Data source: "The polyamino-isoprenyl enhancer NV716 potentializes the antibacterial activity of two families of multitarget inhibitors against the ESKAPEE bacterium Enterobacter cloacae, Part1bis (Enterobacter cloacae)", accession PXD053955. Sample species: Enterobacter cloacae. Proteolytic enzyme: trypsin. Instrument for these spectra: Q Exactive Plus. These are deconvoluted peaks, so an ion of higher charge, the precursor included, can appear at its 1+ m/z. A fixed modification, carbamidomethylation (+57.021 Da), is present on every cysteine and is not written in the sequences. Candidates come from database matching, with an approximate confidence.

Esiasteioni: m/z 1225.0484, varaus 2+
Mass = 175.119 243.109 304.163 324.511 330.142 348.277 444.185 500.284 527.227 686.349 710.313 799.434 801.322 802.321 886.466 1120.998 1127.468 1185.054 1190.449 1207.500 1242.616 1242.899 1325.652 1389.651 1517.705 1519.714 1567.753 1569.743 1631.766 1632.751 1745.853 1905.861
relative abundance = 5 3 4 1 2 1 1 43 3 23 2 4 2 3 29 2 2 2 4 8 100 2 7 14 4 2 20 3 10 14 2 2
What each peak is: y11 (1242.616); y4 (500.284); y8 (886.466); y6 (686.349); y14-CH4SO (1567.753); y12 (1389.651); y14 (1631.766); b10 (1207.500); y12-CH4SO (1325.652); y1 (175.119); b10-NH3 (1190.449); y13 (1517.705); y7 (799.434); y2 (304.163); b5-H2O (527.227); internal-NQ (243.109); b7-NH3 (801.322); b3 (330.142); b4 (444.185)
Peptide: SNQNTCINQM[Oxidation]PCVSLGEPVER (99%)
Mods: oxidation on M10 | Theoretical neutral mass: 2448.0832 Da | Precursor error: -0.4 ppm | Matched intensity: 88% | Bond coverage: 12 of 20 | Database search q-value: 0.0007 | Order taken from the database: S1-Q3, T5-I7, P11-V13, G16-E17, P18-V19